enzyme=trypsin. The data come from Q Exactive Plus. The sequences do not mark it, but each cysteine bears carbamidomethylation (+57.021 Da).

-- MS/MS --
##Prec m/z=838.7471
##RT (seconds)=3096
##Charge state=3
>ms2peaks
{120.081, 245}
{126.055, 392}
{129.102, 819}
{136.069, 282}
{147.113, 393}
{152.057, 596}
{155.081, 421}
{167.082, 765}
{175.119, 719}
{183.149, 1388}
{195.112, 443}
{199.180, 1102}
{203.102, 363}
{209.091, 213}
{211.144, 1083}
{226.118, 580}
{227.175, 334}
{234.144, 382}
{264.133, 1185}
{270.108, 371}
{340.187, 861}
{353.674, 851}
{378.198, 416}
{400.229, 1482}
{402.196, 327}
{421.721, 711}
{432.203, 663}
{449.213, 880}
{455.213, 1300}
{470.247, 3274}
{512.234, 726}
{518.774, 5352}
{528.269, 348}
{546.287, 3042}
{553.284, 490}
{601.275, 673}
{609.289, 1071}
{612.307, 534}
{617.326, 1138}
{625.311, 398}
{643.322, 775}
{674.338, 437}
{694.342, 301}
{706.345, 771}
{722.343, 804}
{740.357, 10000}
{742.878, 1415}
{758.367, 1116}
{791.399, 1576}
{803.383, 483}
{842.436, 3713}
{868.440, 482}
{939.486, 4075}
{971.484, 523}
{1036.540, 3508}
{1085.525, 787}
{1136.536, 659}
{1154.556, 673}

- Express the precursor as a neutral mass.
  Result 2513.219 Da; calc: (m/z − 1.00728) × 3.

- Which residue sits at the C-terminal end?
  Lysine, i.e. K.

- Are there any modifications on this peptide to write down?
  Yes, as follows: phosphorylation on S14.

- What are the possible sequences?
    LIPLEDGPPPPANS(ph)PPPQAPAGSSK (confidence 99%)

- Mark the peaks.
  129.10 [y1-18], 147.11 [y1], 155.08 [GP internal], 183.15 [IP-28 internal], 195.11 [PP internal], 199.18 [a2], 211.14 [IP internal], 226.12 [PQ internal], 227.18 [b2], 234.14 [y2], 270.11 [DGP internal], 340.19 [PLE internal], 378.20 [y4], 421.72 [y9^2+], 455.21 [PLED internal], 470.25 [y10^2+], 512.23 [PLEDG internal], 518.77 [y11^2+], 546.29 [y6], 553.28 [y12-98^2+], 609.29 [PLEDGP internal], 617.33 [y7], 742.88 [y16-98^2+], 791.40 [y17-98^2+], 842.44 [y9], 868.44 [y19-98^2+], 939.49 [y10], 1036.54 [y11]